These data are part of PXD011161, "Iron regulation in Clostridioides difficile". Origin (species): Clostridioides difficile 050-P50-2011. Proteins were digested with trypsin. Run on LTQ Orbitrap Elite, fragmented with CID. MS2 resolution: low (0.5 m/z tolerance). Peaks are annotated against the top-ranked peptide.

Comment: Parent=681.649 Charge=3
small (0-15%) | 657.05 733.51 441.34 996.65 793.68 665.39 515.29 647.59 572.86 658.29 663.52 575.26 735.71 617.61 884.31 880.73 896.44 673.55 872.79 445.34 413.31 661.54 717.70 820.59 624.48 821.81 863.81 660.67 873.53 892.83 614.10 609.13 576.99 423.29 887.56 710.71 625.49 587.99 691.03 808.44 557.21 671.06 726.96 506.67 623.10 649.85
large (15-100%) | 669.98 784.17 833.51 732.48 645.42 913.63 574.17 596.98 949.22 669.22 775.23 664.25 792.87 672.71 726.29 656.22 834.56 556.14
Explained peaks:
| m/z | ion |
|---|---|
| 441.34 | b(4)-H2O |
| 445.34 | y(4) |
| 574.17 | b(5) or y(5) |
| 576.99 | y(11)-H2O++ |
| 645.42 | y(6) |
| 669.98 | y(13)-H2O++ |
| 691.03 | b(13)-H2O++ |
| 732.48 | y(7) |
| 733.51 | y(7) iso1 |
| 735.71 | y(14)++ or b(14)++ |
| 792.87 | y(15)++ |
| 833.51 | y(8) |
| 834.56 | y(8) iso1 |
| 873.53 | b(8) |
| 913.63 | b(17)++ |
| 996.65 | y(9) |
Proposed sequence: EESIDIDASSYTSAENLAK (very high)
Share of listed intensity explained: 40%; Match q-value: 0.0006; Protein: Precursor of the S-layer proteins (slpA, Q183M8); Position in protein: 276-294